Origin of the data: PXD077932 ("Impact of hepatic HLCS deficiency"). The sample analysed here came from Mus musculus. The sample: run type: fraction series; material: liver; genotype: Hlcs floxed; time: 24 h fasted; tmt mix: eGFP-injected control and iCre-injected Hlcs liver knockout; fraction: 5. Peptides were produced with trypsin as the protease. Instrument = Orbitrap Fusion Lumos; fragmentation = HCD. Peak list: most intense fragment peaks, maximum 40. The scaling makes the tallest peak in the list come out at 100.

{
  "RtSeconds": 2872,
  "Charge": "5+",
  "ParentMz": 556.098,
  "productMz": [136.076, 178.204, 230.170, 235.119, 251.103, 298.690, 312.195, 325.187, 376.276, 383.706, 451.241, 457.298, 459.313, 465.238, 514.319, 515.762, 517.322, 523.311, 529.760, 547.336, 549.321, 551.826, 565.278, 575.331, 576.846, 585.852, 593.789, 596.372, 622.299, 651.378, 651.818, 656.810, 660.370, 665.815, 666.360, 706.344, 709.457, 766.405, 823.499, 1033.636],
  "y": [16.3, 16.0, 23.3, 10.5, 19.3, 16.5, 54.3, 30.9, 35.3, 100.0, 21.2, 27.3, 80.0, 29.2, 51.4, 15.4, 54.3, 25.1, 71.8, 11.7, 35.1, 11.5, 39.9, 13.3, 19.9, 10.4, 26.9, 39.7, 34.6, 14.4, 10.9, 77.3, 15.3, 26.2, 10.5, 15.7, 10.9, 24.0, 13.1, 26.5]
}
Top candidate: [+229.1629]-VQGHDYEAGGSVIHPLNLHM[+15.9949]K[+229.1629]
ID confidence: firm, 99%
PTMs: a TMT 6/10/11-plex tag on the N-terminus, oxidation on M20 and a TMT 6/10/11-plex tag on K21
Formula: C117[13C]8H196N32[15N]2O35S
Monoisotopic mass: 2775.4532 Da
Share of listed intensity explained: 82%
Bonds covered: 14 of 20
Taxon: Mus musculus
Measured neutral mass: 2775.454 Da
Order not fixed by the main ion series: V1-Q2, V12-H14, P15-L18
Peaks accounted for:
376.276: y1+
523.311: y2+
660.370: y3+
549.321: y7++
457.298: b2+
514.319: b3+
651.378: b4+
766.405: b5+
383.706: b5++
465.238: b6++
529.760: b7++
565.278: b8++
593.789: b9++
622.299: b10++
665.815: b11++
459.313: y2-CH4SO+
596.372: y3-CH4SO+
709.457: y4-CH4SO+
823.499: y5-CH4SO+
1033.636: y7-CH4SO+
517.322: y7-CH4SO++
656.810: b11-H2O++
706.344: b12-H2O++
235.119: int HP
325.187: int PLN
575.331: int PLNLH
136.076: imm Y
230.170: tag ion